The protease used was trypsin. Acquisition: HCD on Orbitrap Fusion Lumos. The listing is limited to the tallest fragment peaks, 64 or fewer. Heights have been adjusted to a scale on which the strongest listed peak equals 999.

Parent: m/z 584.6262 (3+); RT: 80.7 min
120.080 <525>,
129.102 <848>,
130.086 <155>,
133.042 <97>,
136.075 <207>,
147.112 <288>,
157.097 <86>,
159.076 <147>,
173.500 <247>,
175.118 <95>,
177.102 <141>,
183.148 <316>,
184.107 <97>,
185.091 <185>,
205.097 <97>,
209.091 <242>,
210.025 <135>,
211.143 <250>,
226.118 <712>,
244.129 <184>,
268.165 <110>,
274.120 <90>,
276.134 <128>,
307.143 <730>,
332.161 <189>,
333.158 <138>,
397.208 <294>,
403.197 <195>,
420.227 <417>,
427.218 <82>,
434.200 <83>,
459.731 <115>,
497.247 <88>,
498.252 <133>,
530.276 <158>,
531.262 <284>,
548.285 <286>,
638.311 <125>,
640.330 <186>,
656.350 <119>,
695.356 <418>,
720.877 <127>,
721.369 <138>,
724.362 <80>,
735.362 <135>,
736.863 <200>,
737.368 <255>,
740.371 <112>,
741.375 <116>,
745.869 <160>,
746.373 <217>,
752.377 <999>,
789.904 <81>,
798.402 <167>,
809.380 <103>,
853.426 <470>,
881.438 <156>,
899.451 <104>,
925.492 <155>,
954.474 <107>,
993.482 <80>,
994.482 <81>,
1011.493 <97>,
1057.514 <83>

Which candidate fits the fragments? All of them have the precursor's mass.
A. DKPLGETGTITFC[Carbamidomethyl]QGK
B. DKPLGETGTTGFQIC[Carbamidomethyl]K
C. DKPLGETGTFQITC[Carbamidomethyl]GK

B, that is, DKPLGETGTTGFQIC[Carbamidomethyl]K.

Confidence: 0.99
Peak labels: 120.080 = immonium F | 129.102 = y1-H2O | 130.086 = y1-NH3 | 133.042 = immonium C(cam) | 147.112 = y1 | 159.076 = TG internal | 177.102 = GF-CO internal | 183.148 = PL-CO internal | 205.097 = GF internal | 211.143 = PL internal | 226.118 = b2-H2O | 244.129 = b2 | 268.165 = PLG internal | 274.120 = IC[Carbamidomethyl] internal | 276.134 = FQ internal | 307.143 = y2 | 333.158 = GFQ internal | 397.208 = PLGE internal | 403.197 = y3-NH3 | 420.227 = y3 | 427.218 = y7^2+ | 434.200 = TGFQ internal | 497.247 = y9-H2O^2+ | 498.252 = PLGET internal | 530.276 = y4-H2O | 531.262 = y4-NH3 | 548.285 = y4 | 640.330 = b6 | 695.356 = y5 | 741.375 = b7 | 745.869 = y14-H2O^2+ | 746.373 = y14-H2O^2+ 13C | 752.377 = y6 | 798.402 = b8 | 853.426 = y7 | 881.438 = b9-H2O | 899.451 = b9 | 954.474 = y8 | 993.482 = y9-H2O | 994.482 = y9-H2O 13C | 1011.493 = y9 | 1057.514 = b11